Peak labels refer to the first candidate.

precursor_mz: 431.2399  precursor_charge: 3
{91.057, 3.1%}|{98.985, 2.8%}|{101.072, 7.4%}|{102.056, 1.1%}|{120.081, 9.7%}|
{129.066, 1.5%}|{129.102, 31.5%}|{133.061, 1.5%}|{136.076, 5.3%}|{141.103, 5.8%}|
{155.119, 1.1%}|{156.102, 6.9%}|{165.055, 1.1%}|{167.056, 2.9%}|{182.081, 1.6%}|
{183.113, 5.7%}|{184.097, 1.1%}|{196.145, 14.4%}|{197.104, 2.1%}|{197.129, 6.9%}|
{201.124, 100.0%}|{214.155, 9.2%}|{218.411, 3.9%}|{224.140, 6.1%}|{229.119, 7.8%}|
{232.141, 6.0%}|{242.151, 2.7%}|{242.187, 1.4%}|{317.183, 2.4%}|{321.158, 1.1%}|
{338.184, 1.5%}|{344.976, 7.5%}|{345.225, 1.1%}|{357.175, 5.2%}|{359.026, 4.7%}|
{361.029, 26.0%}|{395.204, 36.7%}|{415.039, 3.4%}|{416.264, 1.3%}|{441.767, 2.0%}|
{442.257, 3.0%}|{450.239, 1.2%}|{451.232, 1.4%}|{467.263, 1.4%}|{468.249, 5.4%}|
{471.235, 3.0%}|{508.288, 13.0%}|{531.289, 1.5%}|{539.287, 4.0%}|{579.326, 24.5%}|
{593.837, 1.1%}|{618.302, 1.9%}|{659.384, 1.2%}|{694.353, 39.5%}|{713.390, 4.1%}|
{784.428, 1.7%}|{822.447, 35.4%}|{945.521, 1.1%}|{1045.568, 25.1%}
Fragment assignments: 182.081 -> y_1 +Y | 338.184 -> y_2 +R | 395.204 -> y_3 +G | 508.288 -> y_4 +I | 579.326 -> y_5 +A | 694.353 -> y_6 +D | 822.447 -> y_7 +K | 229.119 -> b_2 +DI | 357.175 -> b_3 +Q | 713.390 -> b_6 +IKD | 784.428 -> b_7 +A | 321.158 -> y_2-NH3 | 201.124 -> a_2 | 214.155 -> IQ-CO internal | 242.151 -> IQ internal | 242.187 -> IK internal | 101.072 -> Imm-Q | 136.076 -> Imm-Y
Best hit: DIQIKDAIGRY
Estimated confidence: almost certain
Mods: none
Molecular formula: C57H94N16O18
Calculated mass: 1290.6932 Da
Matched intensity: 58%
Bonds covered: 9 of 10
Protein match: Threonine--tRNA ligase 1, cytoplasmic (TARS1, P26639)
Position in protein: 545-555
Species: Homo sapiens

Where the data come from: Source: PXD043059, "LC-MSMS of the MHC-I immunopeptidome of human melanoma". Origin (species): Homo sapiens. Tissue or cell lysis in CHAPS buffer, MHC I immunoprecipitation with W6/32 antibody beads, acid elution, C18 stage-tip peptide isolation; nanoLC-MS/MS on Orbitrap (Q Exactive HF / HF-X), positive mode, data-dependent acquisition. Recorded for this sample: extract: MHC class I immunoprecipitated peptides. Prep note: protease digestion skipped.